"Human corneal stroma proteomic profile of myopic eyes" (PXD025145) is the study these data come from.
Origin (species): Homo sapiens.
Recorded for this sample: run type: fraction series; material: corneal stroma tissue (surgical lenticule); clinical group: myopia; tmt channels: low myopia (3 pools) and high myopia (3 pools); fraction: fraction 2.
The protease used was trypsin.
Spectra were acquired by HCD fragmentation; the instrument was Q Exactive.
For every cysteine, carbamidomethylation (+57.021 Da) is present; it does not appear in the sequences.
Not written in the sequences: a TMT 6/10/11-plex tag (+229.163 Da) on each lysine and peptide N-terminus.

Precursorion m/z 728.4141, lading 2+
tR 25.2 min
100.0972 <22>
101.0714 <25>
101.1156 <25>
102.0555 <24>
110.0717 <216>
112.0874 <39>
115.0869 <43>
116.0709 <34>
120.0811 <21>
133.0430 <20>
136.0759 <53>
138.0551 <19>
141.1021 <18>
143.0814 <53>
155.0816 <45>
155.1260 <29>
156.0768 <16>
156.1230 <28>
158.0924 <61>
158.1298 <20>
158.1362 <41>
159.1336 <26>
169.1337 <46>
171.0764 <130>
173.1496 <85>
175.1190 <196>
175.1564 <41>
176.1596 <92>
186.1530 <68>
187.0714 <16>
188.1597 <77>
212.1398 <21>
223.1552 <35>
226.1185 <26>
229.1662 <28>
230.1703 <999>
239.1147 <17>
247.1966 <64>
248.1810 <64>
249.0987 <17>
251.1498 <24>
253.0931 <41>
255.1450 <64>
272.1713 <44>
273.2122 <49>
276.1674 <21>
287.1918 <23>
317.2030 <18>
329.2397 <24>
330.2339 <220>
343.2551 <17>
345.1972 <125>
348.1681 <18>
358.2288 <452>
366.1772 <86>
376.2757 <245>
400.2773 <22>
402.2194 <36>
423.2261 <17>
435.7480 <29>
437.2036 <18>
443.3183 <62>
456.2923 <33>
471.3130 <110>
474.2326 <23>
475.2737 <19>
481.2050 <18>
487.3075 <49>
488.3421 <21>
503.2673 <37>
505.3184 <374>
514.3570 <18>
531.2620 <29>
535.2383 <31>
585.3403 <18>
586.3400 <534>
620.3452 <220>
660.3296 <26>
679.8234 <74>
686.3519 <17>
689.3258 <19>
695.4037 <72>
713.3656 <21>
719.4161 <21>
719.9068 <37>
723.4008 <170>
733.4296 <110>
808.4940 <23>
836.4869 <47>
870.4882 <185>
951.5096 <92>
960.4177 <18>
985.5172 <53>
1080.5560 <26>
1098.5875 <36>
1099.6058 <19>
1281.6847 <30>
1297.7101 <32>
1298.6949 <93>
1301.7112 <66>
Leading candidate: QIDHIDEK
Chance of being right: 0.99
Mods: only the fixed ones
Calculated mass: 1454.8135 Da
Matched intensity: 62%
Backbone bonds with an ion: 7 of 7
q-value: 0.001
Species: Homo sapiens
Measured neutral mass: 1454.814 Da
Termini: one end was not made by the enzyme
Order taken from the database: none
Peak assignments: 101.0714 immonium Q, 102.0555 immonium E, 110.0717 immonium H, 223.1552 int(HI-CO), 230.1703 whole tag, 251.1498 int(HI), 253.0931 int(DH), 330.2339 a1, 358.2288 b1, 366.1772 int(IDH), 376.2757 y1, 435.7480 y5++, 443.3183 a2, 471.3130 b2, 481.2050 int(DHID), 487.3075 y2-H2O, 505.3184 y2, 586.3400 b3, 620.3452 y3, 695.4037 a4, 719.4161 prec-H2O++, 719.9068 prec-NH3++, 723.4008 b4, 733.4296 y4, 836.4869 b5, 870.4882 y5, 951.5096 b6, 985.5172 y6, 1080.5560 b7